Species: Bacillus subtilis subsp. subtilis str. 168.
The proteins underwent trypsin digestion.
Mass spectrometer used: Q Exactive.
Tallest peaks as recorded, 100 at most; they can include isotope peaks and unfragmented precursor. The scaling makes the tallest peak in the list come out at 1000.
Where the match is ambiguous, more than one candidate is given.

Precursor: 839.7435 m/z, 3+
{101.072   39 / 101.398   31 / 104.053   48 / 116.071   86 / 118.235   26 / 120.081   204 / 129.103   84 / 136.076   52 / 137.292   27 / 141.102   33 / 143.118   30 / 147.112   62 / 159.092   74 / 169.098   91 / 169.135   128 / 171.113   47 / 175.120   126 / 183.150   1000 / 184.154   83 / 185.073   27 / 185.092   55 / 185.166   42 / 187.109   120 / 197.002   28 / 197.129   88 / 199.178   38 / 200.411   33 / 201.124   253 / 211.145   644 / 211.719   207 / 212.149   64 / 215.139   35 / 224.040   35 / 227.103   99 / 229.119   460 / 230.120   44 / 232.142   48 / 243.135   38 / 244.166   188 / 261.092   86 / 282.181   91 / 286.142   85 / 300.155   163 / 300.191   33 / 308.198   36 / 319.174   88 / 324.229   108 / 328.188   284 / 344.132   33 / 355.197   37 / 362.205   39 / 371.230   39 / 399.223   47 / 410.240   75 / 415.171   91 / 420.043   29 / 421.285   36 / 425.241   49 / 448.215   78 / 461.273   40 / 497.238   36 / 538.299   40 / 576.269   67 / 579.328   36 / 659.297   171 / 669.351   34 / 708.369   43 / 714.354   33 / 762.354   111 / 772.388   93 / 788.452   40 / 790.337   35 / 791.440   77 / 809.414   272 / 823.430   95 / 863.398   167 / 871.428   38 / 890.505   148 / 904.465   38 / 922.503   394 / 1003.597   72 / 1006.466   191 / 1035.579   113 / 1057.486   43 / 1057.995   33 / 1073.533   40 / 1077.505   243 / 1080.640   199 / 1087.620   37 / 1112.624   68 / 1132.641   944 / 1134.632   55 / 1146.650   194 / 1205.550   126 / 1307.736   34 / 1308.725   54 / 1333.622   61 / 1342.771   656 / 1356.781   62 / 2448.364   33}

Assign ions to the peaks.
y1 175.120; y2 232.142; y3 319.174; y4 448.215; y5 576.269; y6 762.354; y7 863.398; y8 1006.466; y9 1077.505; y10 1205.550; y11 1333.622; b2 229.119; b3 300.155; b4 399.223; b6 659.297; b7 772.388; a2 201.124; a4 371.230; internal-PAL 282.181; internal-DAV 286.142; internal-PALQ 410.240; internal-PALQQ 538.299; imm. Q 101.072; imm. M 104.053; imm. W 159.092; b2 iso1 230.120

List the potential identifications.
1. IDAVEMLMPALQQAE(me)TWQESGR, probability 0.90

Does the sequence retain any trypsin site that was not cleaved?
No.

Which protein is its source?
Proline--tRNA ligase (proS, O31755), residues 64 to 85.